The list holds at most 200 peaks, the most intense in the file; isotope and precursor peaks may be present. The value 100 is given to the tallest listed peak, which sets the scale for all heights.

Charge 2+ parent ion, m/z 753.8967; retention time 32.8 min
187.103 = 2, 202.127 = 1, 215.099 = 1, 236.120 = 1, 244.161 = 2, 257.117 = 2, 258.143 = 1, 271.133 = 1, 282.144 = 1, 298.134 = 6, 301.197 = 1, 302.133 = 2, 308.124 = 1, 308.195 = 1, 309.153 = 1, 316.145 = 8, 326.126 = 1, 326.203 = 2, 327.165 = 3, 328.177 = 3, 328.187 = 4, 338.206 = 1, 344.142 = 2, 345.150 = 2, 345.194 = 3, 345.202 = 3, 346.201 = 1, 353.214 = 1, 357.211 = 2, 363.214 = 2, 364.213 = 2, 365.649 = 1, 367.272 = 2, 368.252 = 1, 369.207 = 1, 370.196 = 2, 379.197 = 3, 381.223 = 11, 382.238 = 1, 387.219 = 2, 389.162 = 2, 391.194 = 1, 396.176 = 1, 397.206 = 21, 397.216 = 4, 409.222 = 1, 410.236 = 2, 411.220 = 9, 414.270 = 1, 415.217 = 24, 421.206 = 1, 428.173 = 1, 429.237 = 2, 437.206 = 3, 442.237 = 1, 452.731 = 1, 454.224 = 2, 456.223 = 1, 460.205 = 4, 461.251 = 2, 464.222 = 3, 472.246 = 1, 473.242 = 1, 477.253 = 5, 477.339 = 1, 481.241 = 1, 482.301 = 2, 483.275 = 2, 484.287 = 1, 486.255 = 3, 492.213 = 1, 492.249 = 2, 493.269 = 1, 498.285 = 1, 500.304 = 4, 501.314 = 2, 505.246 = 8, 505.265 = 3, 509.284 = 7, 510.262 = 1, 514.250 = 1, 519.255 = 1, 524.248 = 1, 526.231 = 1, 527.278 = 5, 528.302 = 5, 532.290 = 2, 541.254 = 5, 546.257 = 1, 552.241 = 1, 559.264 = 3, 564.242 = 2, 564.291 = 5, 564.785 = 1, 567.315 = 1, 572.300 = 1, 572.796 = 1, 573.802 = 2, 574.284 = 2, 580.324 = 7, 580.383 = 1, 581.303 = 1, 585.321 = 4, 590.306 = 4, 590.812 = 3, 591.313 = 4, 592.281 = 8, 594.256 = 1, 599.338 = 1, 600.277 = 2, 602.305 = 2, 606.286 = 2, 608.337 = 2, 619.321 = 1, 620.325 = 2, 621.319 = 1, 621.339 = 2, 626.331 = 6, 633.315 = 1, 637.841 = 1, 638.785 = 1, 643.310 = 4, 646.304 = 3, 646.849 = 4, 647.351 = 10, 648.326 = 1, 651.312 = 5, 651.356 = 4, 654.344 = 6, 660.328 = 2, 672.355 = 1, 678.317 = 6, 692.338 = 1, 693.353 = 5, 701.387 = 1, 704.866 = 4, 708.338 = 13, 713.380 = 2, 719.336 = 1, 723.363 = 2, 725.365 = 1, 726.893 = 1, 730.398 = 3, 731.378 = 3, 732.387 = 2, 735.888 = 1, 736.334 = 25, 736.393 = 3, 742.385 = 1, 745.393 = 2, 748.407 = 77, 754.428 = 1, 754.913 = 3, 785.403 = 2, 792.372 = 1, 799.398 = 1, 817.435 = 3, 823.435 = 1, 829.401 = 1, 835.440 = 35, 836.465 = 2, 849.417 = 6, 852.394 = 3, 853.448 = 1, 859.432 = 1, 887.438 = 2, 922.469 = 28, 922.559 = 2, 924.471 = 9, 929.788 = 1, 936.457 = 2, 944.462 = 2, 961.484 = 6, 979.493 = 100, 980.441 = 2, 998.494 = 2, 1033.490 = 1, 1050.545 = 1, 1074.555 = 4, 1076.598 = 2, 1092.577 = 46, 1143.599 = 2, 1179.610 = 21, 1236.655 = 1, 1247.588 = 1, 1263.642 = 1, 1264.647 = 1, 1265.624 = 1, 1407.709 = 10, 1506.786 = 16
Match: VDLSLGSSPAAQHPK - near certain
Formula: C65H107N19O22
Calculated monoisotopic mass: 1505.7838 Da
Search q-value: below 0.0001
Stretches of unproven order: P14-K15
Explained peaks: y3 +HPK (381.223), y4 +Q (509.284), y5 +A (580.324), y6 +A (651.356), y7 +P (748.407), y8 +S (835.440), y9 +S (922.469), y10 +G (979.493), y11 +L (1092.577), y12 +S (1179.610), y12²⁺ (590.306), y13²⁺ +L (646.849), y14 +D (1407.709), b2 +VD (215.099), b3 +L (328.187), b4 +S (415.217), b5 +L (528.302), b6 +G (585.321), b7 +S (672.355), b13 (1263.642), y3-H2O (363.214), y7-NH3 (731.378), y8-H2O (817.435), y8-H2O²⁺ (409.222), y9-H2O²⁺ (452.731), y10-H2O (961.484), y10-H2O²⁺ (481.241), y11-H2O (1074.555), y12-H2O²⁺ (581.303), y13-H2O²⁺ (637.841), b4-H2O (397.206), b6-H2O (567.315), b7-H2O (654.344), a5 (500.304), prec (1506.786), int SLG (258.143), int SPAA (327.165), int DLSL (429.237), int PAAQH (505.246), int PAAQHP (602.305), y12²⁺ M+1 (590.812), y7-NH3 M+1 (732.387), b13 M+1 (1264.647)

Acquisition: Enzyme used for proteolysis: trypsin. Instrument | timsTOF Pro.